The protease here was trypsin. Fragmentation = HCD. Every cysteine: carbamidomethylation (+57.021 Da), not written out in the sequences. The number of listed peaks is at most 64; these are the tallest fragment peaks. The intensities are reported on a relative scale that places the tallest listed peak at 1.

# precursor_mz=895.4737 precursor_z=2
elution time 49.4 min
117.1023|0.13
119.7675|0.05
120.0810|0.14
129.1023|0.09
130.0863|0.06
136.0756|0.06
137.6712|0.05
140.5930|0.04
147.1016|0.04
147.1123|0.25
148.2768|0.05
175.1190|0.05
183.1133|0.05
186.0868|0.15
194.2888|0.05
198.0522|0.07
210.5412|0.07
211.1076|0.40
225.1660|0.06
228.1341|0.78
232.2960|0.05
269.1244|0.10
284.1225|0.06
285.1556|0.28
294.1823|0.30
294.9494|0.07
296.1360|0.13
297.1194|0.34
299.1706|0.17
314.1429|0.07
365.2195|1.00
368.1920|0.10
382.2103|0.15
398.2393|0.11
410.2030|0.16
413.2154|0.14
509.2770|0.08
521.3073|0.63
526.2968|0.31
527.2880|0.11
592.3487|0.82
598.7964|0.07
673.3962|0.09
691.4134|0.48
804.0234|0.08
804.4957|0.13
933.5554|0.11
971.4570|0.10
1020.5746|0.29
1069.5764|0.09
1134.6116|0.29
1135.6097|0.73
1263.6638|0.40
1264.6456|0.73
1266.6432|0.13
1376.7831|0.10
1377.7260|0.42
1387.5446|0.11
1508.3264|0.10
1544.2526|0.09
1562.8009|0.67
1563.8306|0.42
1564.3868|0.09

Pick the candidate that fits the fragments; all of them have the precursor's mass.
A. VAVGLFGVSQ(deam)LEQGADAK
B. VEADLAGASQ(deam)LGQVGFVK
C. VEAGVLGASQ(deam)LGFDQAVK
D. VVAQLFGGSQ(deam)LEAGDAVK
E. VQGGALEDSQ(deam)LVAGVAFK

Candidate E, VQGGALEDSQ(deam)LVAGVAFK. Looking at matched b and y ions, we get 1 for A, 2 for B, 1 for C, 2 for D and 17 for E.

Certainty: 99%
Peak labels: 147.1123 is y1+, 294.1823 is y2+, 365.2195 is y3+, 521.3073 is y5+, 592.3487 is y6+, 691.4134 is y7+, 804.4957 is y8+, 933.5554 is y9+, 1020.5746 is y10+, 1135.6097 is y11+, 1264.6456 is y12+, 1377.7260 is y13+, 1562.8009 is y16+, 228.1341 is b2+, 285.1556 is b3+, 413.2154 is b5+, 526.2968 is b6+, 129.1023 is y1-H2O+, 130.0863 is y1-NH3+, 211.1076 is b2-NH3+, 509.2770 is b6-NH3+, 186.0868 is internal QG, 299.1706 is internal GGAL, 120.0810 is imm(F)